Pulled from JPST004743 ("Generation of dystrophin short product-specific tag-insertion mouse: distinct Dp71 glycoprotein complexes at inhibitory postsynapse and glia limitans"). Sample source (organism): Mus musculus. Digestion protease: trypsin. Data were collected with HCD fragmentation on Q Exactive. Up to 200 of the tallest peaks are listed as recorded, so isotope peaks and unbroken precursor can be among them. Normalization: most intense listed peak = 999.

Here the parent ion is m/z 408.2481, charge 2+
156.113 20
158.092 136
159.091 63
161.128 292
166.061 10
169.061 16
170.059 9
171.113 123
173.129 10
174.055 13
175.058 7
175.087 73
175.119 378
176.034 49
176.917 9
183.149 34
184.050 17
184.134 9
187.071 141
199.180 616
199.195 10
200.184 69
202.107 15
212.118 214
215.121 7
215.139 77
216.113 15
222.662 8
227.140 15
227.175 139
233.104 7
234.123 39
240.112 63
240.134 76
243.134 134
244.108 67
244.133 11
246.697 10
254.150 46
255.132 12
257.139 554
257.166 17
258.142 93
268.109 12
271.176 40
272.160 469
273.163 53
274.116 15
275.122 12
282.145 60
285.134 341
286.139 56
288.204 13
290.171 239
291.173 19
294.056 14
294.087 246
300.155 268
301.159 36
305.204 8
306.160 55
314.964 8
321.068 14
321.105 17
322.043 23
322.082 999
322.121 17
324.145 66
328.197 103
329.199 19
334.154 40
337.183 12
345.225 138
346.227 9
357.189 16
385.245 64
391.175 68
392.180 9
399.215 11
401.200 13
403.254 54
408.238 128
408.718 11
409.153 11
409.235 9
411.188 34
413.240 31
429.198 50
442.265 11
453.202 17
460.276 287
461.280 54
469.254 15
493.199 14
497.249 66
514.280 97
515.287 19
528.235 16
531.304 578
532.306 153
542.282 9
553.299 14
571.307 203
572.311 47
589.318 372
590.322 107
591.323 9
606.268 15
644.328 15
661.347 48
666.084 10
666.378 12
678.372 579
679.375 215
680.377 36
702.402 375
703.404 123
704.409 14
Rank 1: ILEGLEK[Methyl]
Confidence: tentative
Close rivals: ILEGLE[Methyl]K - speculative
Annotated peaks (top candidate):
161.128	y1
199.180	a2
200.184	a2 13C
227.175	b2
272.160	y2-H2O
273.163	y2-H2O 13C
282.145	int(LEG-H2O)
290.171	y2
291.173	y2 13C
300.155	int(LEG)
301.159	int(LEG) 13C
385.245	y3-H2O
403.254	y3
413.240	b4
429.198	int(EGLE)
442.265	y4-H2O
460.276	y4
461.280	y4 13C
571.307	y5-H2O
572.311	y5-H2O 13C
589.318	y5
590.322	y5 13C
591.323	y5 13C2
702.402	y6
703.404	y6 13C
704.409	y6 13C2